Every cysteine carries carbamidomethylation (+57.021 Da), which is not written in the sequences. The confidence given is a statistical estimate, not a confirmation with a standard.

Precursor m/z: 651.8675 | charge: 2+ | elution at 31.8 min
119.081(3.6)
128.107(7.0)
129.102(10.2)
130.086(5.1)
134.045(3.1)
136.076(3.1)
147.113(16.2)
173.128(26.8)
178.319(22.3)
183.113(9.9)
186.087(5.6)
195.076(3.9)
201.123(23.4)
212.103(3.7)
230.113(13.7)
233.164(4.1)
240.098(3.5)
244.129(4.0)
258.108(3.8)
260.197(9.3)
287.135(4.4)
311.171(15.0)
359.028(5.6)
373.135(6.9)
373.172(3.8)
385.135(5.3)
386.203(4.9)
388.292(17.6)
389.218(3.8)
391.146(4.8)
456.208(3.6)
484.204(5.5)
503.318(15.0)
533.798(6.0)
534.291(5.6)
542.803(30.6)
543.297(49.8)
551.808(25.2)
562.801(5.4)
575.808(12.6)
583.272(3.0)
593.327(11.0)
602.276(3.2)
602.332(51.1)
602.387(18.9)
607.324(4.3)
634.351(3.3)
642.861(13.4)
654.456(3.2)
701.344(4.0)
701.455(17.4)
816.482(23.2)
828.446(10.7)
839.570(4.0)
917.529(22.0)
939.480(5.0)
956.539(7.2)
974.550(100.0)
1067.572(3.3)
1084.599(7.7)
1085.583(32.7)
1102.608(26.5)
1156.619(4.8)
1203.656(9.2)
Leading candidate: VTQGTDVVDKIK
Est. probability: 99%
Could also be: none in contention
PTMs: none | Calculated mass: 1301.7191 Da | Mass error: +1.0 ppm | Matched intensity: 81% | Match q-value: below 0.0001 | Neutral mass: 1301.720 Da
Labelled peaks: 147.113 [y1]; 260.197 [y2]; 388.292 [y3]; 503.318 [y4]; 602.387 [y5]; 701.455 [y6]; 816.482 [y7]; 917.529 [y8]; 974.550 [y9]; 1102.608 [y10]; 551.808 [y10^2]; 1203.656 [y11]; 602.332 [y11^2]; 201.123 [b2]; 386.203 [b4]; 602.276 [b6]; 701.344 [b7]; 1156.619 [b11]; 129.102 [y1-H2O]; 130.086 [y1-NH3]; 956.539 [y9-H2O]; 1084.599 [y10-H2O]; 1085.583 [y10-NH3]; 542.803 [y10-H2O^2]; 543.297 [y10-NH3^2]; 593.327 [y11-H2O^2]; 183.113 [b2-H2O]; 311.171 [b3-H2O]; 173.128 [a2]; 642.861 [prec-H2O^2]; 186.087 [internal-QG]; 212.103 [internal-TQ-H2O]; 230.113 [internal-TQ]; 244.129 [internal-DK]; 287.135 [internal-TQG]; 373.172 [internal-GTDV]

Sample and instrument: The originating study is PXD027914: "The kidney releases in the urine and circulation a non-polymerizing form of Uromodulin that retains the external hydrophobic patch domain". Recorded for this sample: organism: Homo sapiens; method: Orbitrap Fusion Lumos, trypsin digest, EThcD. The proteins underwent trypsin digestion. Precursor fragmentation: HCD.